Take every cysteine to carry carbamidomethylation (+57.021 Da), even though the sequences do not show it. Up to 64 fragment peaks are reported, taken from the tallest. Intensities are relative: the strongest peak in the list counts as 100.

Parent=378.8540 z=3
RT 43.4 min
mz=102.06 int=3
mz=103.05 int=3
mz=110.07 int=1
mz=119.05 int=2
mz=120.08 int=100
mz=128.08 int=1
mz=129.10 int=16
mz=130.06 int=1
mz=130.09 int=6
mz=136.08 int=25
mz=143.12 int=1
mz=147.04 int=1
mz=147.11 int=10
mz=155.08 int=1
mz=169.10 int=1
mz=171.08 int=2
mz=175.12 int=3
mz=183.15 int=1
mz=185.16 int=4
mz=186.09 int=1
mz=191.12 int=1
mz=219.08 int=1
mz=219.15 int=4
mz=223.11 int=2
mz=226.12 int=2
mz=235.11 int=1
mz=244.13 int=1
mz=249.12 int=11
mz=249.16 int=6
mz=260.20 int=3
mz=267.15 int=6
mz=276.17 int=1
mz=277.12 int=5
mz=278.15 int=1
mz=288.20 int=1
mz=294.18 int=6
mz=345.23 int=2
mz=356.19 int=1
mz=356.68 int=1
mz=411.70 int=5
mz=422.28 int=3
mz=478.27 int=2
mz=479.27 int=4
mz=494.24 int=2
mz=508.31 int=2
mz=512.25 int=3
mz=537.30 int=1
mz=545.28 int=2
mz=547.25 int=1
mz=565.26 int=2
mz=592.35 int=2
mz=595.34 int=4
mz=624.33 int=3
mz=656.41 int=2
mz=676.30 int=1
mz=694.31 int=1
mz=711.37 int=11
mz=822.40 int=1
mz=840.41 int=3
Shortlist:
#1 FFESSDKFK [firm, 99%]
Modifications: none | Elemental formula: C54H75N11O16 | Calculated mass: 1133.5393 Da | Intensity explained: 66% | Backbone bonds with an ion: 8 of 8 | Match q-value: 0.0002 | Order taken from the database: none
Matched peaks: 102.06 [immonium E], 120.08 [immonium F], 129.10 [y1-H2O+], 130.09 [y1-NH3+], 147.11 [y1+], 244.13 [int(DK)], 249.12 [int(FE-CO)], 267.15 [a2+], 276.17 [y2-H2O+], 277.12 [int(FE)], 294.18 [y2+], 356.19 [y6++], 411.70 [y7-H2O++], 422.28 [y3+], 494.24 [y8++], 537.30 [y4+], 624.33 [y5+], 711.37 [y6+], 822.40 [y7-H2O+], 840.41 [y7+]

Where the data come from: Biological source: Marchantia polymorpha. Sample details: run type: fraction series; material: thallus with rhizoids; pooled conditions: Tak-1, Tak-2, Mpfer-1, Mpmri-1; extract: strong cation exchange fractionation; fraction: SCX fraction 8. The sample was digested using trypsin. Instrument: Q Exactive Plus; fragmentation: HCD.